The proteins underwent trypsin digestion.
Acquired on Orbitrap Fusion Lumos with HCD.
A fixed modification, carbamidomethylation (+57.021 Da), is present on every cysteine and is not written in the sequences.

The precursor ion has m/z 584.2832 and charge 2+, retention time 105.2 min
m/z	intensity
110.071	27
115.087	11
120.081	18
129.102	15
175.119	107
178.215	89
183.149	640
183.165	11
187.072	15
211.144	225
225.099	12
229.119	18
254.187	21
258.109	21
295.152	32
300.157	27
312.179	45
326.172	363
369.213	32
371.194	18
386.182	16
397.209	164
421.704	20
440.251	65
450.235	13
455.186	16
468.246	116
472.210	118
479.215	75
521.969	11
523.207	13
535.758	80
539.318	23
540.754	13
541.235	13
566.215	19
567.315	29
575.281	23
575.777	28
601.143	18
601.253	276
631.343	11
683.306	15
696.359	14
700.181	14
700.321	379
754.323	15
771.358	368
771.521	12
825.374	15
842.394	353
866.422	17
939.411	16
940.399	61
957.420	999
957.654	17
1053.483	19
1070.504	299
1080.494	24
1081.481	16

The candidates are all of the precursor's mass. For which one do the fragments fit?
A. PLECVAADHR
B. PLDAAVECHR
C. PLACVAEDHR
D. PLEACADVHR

It is B, PLDAAVECHR. Matching the b and y ions to the spectrum gives 7 for A, 19 for B, 7 for C and 7 for D.

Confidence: confident
Identified fragments: y8 (957.420), a2 (183.149), y5 (700.321), y6 (771.358), b3 (326.172), y7 (842.394), y9 (1070.504), y4 (601.253), b2 (211.144), b4 (397.209), y3 (472.210), b5 (468.246), y1 (175.119), y9++ (535.758), y8++ (479.215), a5 (440.251), y8-NH3 (940.399), y2 (312.179), y2-NH3 (295.152), a4 (369.213), b6 (567.315), H immonium (110.071), int. LDA (300.157), a6 (539.318), prec-H2O++ (575.281), int. DAA (258.109), y7++ (421.704), y9-NH3 (1053.483), int. LDAA (371.194), int. LD (229.119), y3-NH3 (455.186), y8-H2O (939.411), y6++ (386.182), int. DA (187.072), y7-NH3 (825.374), b7 (696.359), b5-H2O (450.235)